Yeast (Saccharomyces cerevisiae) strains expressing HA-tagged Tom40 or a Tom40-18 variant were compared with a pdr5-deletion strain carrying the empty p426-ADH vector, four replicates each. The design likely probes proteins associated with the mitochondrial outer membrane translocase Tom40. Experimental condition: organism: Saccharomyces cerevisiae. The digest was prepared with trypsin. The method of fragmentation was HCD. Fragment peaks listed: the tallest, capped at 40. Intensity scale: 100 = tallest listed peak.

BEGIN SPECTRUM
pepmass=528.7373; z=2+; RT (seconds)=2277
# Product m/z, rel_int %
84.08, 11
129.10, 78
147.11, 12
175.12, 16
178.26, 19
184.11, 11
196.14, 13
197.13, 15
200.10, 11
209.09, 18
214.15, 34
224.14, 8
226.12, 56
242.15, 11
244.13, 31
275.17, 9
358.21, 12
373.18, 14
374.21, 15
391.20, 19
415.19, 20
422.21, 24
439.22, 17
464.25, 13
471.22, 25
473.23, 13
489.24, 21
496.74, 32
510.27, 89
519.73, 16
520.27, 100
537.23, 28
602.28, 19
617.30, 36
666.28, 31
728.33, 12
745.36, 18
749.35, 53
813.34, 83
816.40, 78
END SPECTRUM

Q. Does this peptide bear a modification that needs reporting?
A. Yes, it is modified: deamidation on N5 and oxidation on M6.

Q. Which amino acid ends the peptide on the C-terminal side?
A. K, that is, lysine.

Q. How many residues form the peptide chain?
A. A total of 9 residues.

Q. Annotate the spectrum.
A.
y1 +K 147.11
y3 +GA 275.17
y4 +M(ox) 422.21
y5 +N(deam) 537.23
y6 +E 666.28
y7 +F 813.34
y8++ +K 471.22
b2 +DK 244.13
b3 +F 391.20
y1-H2O 129.10
y4-CH4SO 358.21
y5-CH4SO 473.23
y6-CH4SO 602.28
y7-CH4SO 749.35
y8-CH4SO++ 439.22
b2-H2O 226.12
b3-H2O 373.18
p-CH4SO++ 496.74
p-H2O++ 519.73
immonium K-NH3 84.08

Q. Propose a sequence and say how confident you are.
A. DKFEN(deam)M(ox)GAK
Assignment confidence: 99%

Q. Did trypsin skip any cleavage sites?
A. Missed sites: 1, after K2.

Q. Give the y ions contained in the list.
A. y1, y3, y4, y5, y6, y7 and y8.

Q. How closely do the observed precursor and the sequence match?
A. The mass error is +0.6 ppm, as the calculated m/z is 528.7370.

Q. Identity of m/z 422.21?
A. At m/z 422.21: y4, corresponding to the last 4 residues (MGAK), charge 1+.